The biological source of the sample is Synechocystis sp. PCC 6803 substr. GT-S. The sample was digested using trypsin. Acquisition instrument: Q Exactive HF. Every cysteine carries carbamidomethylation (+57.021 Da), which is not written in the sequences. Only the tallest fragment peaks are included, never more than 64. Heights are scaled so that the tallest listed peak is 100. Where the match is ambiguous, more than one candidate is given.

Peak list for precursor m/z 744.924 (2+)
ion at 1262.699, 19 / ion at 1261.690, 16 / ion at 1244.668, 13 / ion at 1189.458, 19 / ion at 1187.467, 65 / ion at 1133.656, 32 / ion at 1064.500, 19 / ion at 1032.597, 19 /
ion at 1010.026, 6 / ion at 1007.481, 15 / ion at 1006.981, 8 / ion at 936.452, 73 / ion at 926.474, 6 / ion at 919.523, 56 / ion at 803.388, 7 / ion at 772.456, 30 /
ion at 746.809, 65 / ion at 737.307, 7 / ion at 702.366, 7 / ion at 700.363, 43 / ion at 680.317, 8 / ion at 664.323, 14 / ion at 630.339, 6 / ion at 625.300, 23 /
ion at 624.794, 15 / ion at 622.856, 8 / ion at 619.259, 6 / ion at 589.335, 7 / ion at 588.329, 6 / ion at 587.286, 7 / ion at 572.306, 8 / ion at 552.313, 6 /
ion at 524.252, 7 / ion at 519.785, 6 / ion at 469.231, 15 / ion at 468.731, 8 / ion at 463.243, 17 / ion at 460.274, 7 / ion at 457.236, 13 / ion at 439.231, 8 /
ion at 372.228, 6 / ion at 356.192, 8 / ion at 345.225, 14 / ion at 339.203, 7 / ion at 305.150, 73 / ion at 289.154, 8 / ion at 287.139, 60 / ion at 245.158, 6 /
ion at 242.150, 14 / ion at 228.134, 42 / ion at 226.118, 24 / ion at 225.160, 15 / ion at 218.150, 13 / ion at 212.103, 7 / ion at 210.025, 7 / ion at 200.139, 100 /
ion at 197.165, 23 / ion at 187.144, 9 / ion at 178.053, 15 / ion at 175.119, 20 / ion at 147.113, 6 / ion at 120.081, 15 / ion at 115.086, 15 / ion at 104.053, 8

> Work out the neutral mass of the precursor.
That works out to 1487.833 Da: (m/z − 1.00728) × 2.

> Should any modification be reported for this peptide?
No, there is none to report.

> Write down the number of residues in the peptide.
The peptide has 13 residues.

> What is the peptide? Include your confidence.
NIQTLFALQLEAK (prob. 99%)

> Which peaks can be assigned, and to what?
200.139 -> a2, 919.523 -> y8, 700.363 -> b6-NH3, 228.134 -> b2, 1133.656 -> y10, 772.456 -> y7, 1032.597 -> y9, 120.081 -> Imm-F, 457.236 -> b4, 1244.668 -> y11-NH3, 218.150 -> y2, 356.192 -> b3, 439.231 -> b4-H2O, 460.274 -> y4, 588.329 -> y5, 552.313 -> b5-H2O, 147.113 -> y1

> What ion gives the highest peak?
The peak at m/z 200.139 belongs to a2, i.e. the first 2 residues (NI), charge 1+, minus CO.

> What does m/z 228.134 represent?
The peak at m/z 228.134 belongs to b2, i.e. the first 2 residues (NI), charge 1+.